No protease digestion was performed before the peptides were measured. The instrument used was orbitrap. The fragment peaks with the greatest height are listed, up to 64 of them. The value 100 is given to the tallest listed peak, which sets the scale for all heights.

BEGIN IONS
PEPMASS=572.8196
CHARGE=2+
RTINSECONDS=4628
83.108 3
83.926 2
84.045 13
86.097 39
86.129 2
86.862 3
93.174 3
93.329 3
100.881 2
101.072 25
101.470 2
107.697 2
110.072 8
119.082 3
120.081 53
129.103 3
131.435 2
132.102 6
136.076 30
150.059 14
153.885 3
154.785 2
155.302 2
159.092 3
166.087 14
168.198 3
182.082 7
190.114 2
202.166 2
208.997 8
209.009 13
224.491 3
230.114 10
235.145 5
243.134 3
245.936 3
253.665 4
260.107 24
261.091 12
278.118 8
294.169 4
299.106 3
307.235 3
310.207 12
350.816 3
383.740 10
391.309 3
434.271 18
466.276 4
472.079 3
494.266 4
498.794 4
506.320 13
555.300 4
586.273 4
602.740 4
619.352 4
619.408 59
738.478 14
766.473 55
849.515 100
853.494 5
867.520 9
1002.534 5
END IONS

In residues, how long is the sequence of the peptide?
9 residues in total.

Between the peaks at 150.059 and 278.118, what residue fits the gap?
A residue mass of 128.059, that of glutamine (Q), matches the observed gap of 128.059.

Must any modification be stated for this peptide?
Negative.

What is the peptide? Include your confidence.
HRVLIFTQM (confident, 99%)

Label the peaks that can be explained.
b7-H2O (849.515) | b5 (619.408) | b6 (766.473) | Imm-F (120.081) | Imm-L/I (86.097) | Imm-Q (101.072) | y2-H2O (260.107) | b7^2 (434.271) | y1 (150.059) | a6 (738.478) | b4 (506.320) | Imm-Q-NH3 (84.045) | b5^2 (310.207) | y2-NH3 (261.091) | b6^2 (383.740) | internal TQ (230.114) | b7 (867.520) | Imm-H (110.072) | y2 (278.118) | b2 (294.169) | b4^2 (253.665)

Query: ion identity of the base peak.
m/z 849.515 is identified as b7-H2O, representing the first 7 residues (HRVLIFT), charge 1+ after loss of water.

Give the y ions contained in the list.
y1 and y2.